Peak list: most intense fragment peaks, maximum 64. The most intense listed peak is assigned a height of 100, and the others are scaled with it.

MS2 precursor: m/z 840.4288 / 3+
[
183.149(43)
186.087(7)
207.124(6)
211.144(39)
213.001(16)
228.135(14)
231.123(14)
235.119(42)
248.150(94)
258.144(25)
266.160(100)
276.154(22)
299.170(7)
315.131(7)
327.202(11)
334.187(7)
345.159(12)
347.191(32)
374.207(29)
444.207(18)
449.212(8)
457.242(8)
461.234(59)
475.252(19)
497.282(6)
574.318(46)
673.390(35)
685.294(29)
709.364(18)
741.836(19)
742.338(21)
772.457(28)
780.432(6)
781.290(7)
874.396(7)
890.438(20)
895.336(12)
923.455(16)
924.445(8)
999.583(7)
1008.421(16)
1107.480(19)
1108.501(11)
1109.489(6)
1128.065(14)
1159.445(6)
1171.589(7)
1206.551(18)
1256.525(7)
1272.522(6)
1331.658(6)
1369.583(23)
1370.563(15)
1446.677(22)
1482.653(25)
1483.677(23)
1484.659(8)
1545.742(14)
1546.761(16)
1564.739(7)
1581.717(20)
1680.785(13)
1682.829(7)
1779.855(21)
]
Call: HKPIYTPHVDC[Carbamidomethyl]GDNIVVINAEK
Certainty: confident, 99%
Monoisotopic mass: 2518.2638 Da; Precursor error: +0.3 ppm; Share of listed intensity explained: 66%; Bond coverage: 13 of 21; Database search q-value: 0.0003; From protein: Large ribosomal subunit protein uL13 (rplM, A0A1I7ND39); Order not fixed by the main ion series: H1-K2, P3-T6, C11-D13, N14-I15, E21-K22
Assignments:
| m/z | ion |
|---|---|
| 266.16 | b2+ |
| 248.15 | b2-H2O+ |
| 461.23 | y4+ |
| 574.32 | y5+ |
| 183.15 | int. PI-CO |
| 235.12 | int. PH |
| 211.14 | int. PI |
| 673.39 | y6+ |
| 347.19 | y3+ |
| 374.21 | int. PIY |
| 772.46 | y7+ |
| 258.14 | y2-H2O+ |
| 1446.68 | y13+ |
| 276.15 | y2+ |
| 1779.86 | y16+ |
| 890.44 | y16++ |
| 475.25 | int. PIYT |
| 444.21 | y4-NH3+ |
| 709.36 | int. PIYTPH |
| 1545.74 | y14+ |
| 228.14 | int. NI |
| 231.12 | y4++ |
| 327.20 | int. NIV |
| 449.21 | int. PHVD |
| 315.13 | int. NAE |
| 999.58 | y9+ |
| 186.09 | int. NA |
| 1682.83 | y15+ |
| 334.19 | int. PHV |
| 299.17 | int. INA |
| 1171.59 | b10-NH3+ |
| 207.12 | int. PH-CO |
| 1331.66 | y12+ |

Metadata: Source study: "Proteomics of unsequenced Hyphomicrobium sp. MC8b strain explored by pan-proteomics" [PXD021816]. Sampled organism(s): Hyphomicrobium sp. MC8b. Sample conditions: strain: MC8b; material: cells; medium: mineral minimal medium; time: exponential phase; genome: PRJEB40967. Digest: trypsin. Data were collected on Q Exactive HF.